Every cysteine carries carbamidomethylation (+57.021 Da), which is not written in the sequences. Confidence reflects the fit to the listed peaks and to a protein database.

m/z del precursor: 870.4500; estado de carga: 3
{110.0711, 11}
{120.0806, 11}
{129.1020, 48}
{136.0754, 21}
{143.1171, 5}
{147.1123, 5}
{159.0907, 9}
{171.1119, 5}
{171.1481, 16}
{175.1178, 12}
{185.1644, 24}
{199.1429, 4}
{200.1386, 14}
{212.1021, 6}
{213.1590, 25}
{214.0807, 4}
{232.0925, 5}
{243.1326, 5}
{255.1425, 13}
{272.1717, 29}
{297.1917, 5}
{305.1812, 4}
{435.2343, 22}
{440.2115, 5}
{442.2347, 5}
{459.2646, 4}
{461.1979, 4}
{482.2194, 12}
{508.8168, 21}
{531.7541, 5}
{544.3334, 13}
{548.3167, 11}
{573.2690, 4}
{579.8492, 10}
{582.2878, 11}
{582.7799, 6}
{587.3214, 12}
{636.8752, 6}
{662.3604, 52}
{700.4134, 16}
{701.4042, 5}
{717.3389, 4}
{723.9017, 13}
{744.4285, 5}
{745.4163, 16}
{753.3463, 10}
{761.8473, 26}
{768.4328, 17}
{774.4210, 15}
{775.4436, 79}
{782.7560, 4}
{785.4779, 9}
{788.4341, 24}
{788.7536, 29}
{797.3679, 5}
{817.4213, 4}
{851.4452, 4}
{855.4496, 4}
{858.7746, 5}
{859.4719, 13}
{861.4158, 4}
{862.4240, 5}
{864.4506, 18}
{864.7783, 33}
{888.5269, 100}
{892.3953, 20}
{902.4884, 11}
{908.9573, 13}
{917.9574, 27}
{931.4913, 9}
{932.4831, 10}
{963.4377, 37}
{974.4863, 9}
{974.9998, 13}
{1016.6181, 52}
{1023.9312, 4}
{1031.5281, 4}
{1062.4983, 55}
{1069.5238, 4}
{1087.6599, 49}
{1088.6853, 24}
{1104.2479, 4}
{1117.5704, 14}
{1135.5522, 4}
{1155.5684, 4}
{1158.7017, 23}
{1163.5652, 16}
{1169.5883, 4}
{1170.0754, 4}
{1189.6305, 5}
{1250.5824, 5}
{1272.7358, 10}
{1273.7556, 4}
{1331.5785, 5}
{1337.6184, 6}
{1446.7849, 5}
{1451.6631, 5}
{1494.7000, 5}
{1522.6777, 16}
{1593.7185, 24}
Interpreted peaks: y1 (175.1178), y2 (272.1717), y3 (435.2343), y4 (548.3167), y5 (662.3604), y6 (775.4436), y7 (888.5269), y8 (1016.6181), y8^2 (508.8168), y9 (1087.6599), y9^2 (544.3334), y10 (1158.7017), y10^2 (579.8492), y11 (1272.7358), y11^2 (636.8752), y13 (1446.7849), y13^2 (723.9017), y14^2 (774.4210), y16^2 (859.4719), y20^3 (745.4163), y21^3 (788.4341), b7 (892.3953), b8 (963.4377), b8^2 (482.2194), b9 (1062.4983), b9^2 (531.7541), b10 (1163.5652), b10^2 (582.2878), b11 (1250.5824), b12 (1337.6184), b13 (1451.6631), b14 (1522.6777), b14^2 (761.8473), b15 (1593.7185), b15^2 (797.3679), b16^2 (861.4158), b17^2 (917.9574), b18^2 (974.4863), b19^2 (1031.5281), b21^2 (1169.5883), y2-17 (255.1425), b10-18^2 (573.2690), b13-18^2 (717.3389), b14-17^2 (753.3463), b17-18^2 (908.9573), a10 (1135.5522), a14 (1494.7000), prec-18^3 (864.4506), prec-17^3 (864.7783), int VA-28 (143.1171), int VA (171.1119), int AK (200.1386), immonium F (120.0806), immonium Y (136.0754)
Possible sequences:
1) MDENRFVAVTSSNAAKLLNLYPR 0.99
Mods: none
Elemental formula: C114H185N33O35S
Theoretical neutral mass: 2608.3432 Da
Precursor mass error: -5.7 ppm
Share of listed intensity explained: 70%
Cleavages seen: 18 of 22
Taxon: Homo sapiens
Measured neutral mass: 2608.328 Da

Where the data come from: The origin of the sample is Homo sapiens. Cleavage enzyme: trypsin. Fragmentation was carried out by HCD.